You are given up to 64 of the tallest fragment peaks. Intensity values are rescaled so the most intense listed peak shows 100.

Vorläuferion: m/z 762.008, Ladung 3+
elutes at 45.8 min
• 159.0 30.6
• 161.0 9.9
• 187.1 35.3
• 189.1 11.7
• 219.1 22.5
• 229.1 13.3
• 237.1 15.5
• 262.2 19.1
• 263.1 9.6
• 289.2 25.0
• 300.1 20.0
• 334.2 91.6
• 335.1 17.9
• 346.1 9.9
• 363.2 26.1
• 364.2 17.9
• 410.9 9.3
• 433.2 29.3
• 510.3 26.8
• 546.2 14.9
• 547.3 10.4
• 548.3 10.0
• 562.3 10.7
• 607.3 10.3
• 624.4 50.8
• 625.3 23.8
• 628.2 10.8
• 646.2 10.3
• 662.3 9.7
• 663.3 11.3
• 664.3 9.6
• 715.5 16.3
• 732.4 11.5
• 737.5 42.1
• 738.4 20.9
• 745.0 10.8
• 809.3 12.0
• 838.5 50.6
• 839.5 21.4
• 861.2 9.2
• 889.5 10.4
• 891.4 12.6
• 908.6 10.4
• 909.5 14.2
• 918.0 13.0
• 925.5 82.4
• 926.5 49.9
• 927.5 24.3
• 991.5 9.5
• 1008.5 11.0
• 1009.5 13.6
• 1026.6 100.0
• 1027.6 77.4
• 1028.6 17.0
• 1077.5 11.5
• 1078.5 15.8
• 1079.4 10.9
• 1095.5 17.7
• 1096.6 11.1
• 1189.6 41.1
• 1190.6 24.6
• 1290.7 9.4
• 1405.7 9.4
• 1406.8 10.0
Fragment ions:
262.2 → y2
363.2 → y3
510.3 → y4
624.4 → y5
737.5 → y6
838.5 → y7
925.5 → y8
1026.6 → y9
1189.6 → y10
1290.7 → y11
646.2 → y11²⁺
1405.7 → y12
187.1 → b2
334.2 → b3
433.2 → b4
732.4 → b7
1095.5 → b10
607.3 → y5-NH3
1008.5 → y9-H2O
1077.5 → b10-H2O
1078.5 → b10-NH3
159.0 → a2
625.3 → y5 isotope
738.4 → y6 isotope
839.5 → y7 isotope
1027.6 → y9 isotope
1079.4 → b10-NH3 isotope
1096.6 → b10 isotope
1190.6 → y10 isotope
1406.8 → y12 isotope
First choice: DAFVNNAM[Oxidation]DTYTSTLNFTDK
Estimated probability: 99%
Runners-up: nothing close
Calculated mass: 2283.0001 Da | Bond coverage: 15 of 19 | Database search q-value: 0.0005 | Protein: SLH domain-containing protein (Ccel_3398, B8I1Q1) | Protein's organism: Ruminiclostridium cellulolyticum | Measured neutral mass: 2283.002 Da | Termini: one end was not made by the enzyme | Residues whose order the peaks leave open: D1-A2, N5-A7, D19-K20

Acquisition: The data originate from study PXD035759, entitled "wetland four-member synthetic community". Recorded for this sample: organism: Ruminiclostridium cellulolyticum + Desulfovibrio vulgaris + Methanospirillum hungatei + Methanosaeta concilii; strain: H10 + Hildenborough + JF-1 + GP6; material: cells (quad-culture cell pellet); medium: modified VM medium with 10 g/L cellulose. For digestion, trypsin was used. Instrument: LTQ Orbitrap Elite (fragmentation by HCD). The fragment scans are low resolution (about ±0.5 m/z).